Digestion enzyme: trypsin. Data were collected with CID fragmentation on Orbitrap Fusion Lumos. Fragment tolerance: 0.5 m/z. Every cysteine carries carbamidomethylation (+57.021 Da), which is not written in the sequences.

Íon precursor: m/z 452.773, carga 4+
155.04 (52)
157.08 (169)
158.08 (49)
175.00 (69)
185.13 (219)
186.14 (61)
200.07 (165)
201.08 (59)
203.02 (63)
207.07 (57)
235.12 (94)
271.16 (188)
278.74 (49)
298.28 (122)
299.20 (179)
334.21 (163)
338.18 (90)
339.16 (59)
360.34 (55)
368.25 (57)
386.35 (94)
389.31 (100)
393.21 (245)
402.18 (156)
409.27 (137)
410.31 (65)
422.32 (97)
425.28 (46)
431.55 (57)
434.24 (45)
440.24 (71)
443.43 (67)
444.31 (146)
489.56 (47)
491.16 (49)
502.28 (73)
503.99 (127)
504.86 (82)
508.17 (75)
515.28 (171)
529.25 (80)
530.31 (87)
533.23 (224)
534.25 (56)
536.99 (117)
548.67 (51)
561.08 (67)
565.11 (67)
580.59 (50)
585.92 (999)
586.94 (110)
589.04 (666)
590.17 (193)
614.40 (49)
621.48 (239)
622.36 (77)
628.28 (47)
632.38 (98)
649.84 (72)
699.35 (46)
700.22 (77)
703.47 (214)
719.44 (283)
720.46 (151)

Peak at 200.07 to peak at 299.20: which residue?
It works out to 99.13, which fits valine (V) (residue mass 99.07).

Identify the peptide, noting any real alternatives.
AGAVSFVPVTPVRPVRR [0.99]

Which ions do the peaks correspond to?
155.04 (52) ?
157.08 (169) y1-H2O
158.08 (49) ?
175.00 (69) y1
185.13 (219) ?
186.14 (61) ?
200.07 (165) b3
201.08 (59) ?
203.02 (63) ?
207.07 (57) ?
235.12 (94) ?
271.16 (188) ?
278.74 (49) ?
298.28 (122) ?
299.20 (179) b4
334.21 (163) ?
338.18 (90) ?
339.16 (59) ?
360.34 (55) ?
368.25 (57) ?
386.35 (94) b5
389.31 (100) ?
393.21 (245) y10+++
402.18 (156) ?
409.27 (137) ?
410.31 (65) ?
422.32 (97) ?
425.28 (46) ?
431.55 (57) ?
434.24 (45) ?
440.24 (71) ?
443.43 (67) ?
444.31 (146) ?
489.56 (47) ?
491.16 (49) ?
502.28 (73) ?
503.99 (127) ?
504.86 (82) ?
508.17 (75) ?
515.28 (171) b6-H2O
529.25 (80) ?
530.31 (87) ?
533.23 (224) b6
534.25 (56) b6 13C
536.99 (117) ?
548.67 (51) ?
561.08 (67) ?
565.11 (67) ?
580.59 (50) ?
585.92 (999) ?
586.94 (110) ?
589.04 (666) y10++
590.17 (193) ?
614.40 (49) ?
621.48 (239) ?
622.36 (77) ?
628.28 (47) ?
632.38 (98) b7
649.84 (72) ?
699.35 (46) ?
700.22 (77) ?
703.47 (214) ?
719.44 (283) ?
720.46 (151) ?

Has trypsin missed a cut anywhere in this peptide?
Yes; the enzyme missed 1, after R16.

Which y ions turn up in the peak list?
y1 and y10.